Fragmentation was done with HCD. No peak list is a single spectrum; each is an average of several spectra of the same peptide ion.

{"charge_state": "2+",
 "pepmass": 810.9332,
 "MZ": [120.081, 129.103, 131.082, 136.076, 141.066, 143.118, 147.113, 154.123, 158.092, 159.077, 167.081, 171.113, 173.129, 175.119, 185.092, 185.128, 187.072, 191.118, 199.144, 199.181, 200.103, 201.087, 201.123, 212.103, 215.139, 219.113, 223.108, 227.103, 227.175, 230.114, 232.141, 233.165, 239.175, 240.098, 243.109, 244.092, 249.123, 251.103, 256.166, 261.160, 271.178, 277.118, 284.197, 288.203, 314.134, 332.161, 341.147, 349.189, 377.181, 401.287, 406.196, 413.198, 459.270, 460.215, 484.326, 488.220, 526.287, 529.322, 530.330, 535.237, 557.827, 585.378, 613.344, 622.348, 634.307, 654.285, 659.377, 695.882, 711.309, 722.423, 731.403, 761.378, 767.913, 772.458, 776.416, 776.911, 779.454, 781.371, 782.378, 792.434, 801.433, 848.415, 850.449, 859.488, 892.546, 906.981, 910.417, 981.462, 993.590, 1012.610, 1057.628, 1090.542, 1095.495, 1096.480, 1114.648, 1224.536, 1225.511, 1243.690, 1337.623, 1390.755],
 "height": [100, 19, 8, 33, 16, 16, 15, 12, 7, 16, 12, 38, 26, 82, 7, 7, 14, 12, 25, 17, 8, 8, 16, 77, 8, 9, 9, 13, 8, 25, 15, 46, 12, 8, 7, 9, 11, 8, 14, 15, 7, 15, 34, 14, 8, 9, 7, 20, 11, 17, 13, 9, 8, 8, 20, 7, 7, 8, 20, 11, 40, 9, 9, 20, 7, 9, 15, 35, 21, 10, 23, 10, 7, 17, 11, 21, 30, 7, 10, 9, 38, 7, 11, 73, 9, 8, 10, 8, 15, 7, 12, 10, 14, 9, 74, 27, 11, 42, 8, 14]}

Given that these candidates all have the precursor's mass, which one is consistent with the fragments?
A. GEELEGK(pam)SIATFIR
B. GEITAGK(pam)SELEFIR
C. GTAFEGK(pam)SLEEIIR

C - GTAFEGK(pam)SLEEIIR.

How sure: secure
Explained peaks: immonium F 120.081, a2 131.082, b2-18 141.066, y1-17 158.092, b2 159.077, y1 175.119, b3-18 212.103, b3 230.114, y2-17 271.178, y2 288.203, a4 349.189, b4 377.181, y3 401.287, y4 530.330, y5 659.377, y6 772.458, y7 859.488